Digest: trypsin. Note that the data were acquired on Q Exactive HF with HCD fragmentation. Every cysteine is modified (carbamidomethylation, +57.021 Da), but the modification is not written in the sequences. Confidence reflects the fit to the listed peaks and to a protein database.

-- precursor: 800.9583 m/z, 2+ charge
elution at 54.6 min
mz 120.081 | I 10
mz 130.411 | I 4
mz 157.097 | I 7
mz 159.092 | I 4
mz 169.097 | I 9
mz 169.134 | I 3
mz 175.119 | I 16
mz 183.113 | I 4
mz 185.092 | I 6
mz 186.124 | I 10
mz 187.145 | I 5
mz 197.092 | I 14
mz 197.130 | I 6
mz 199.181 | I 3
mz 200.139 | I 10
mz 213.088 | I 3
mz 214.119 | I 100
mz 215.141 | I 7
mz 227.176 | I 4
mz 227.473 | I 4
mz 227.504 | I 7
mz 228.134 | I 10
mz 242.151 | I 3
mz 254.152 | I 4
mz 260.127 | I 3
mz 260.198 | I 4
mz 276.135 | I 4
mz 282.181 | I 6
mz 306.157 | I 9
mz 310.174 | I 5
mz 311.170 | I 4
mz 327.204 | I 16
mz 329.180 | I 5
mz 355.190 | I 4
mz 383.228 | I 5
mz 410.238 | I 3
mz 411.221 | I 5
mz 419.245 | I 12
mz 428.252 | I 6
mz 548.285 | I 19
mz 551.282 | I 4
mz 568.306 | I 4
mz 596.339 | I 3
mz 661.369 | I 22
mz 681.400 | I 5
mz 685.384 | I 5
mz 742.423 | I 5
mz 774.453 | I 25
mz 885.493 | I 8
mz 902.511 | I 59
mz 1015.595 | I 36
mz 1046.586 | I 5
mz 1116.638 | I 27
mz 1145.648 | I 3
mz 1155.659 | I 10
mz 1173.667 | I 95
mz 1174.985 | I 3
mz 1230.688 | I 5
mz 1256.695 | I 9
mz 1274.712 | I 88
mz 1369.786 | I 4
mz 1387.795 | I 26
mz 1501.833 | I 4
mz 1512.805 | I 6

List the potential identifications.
{"VNLTGTIQLLEIMR": "99%"}

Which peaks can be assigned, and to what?
y1 +R at 175.119, y2 +M at 306.157, y3 +I at 419.245, y4 +E at 548.285, y5 +L at 661.369, y6 +L at 774.453, y7 +Q at 902.511, y8 +I at 1015.595, y9 +T at 1116.638, y10 +G at 1173.667, y11 +T at 1274.712, y12 +L at 1387.795, y13 +N at 1501.833, b2 +VN at 214.119, b3 +L at 327.204, b4 +T at 428.252, y7-17 at 885.493, y10-18 at 1155.659, y11-18 at 1256.695, y12-18 at 1369.786, y13-18^2 at 742.423, b2-17 at 197.092, b3-17 at 310.174, b4-18 at 410.238, b4-17 at 411.221, b6-18 at 568.306, b7-18 at 681.400, a2 at 186.124, internal LL-28 at 199.181, internal NL-28 at 200.139, internal LL at 227.176, internal NL at 228.134, internal IQ at 242.151, internal NLT-18 at 311.170, internal NLT at 329.180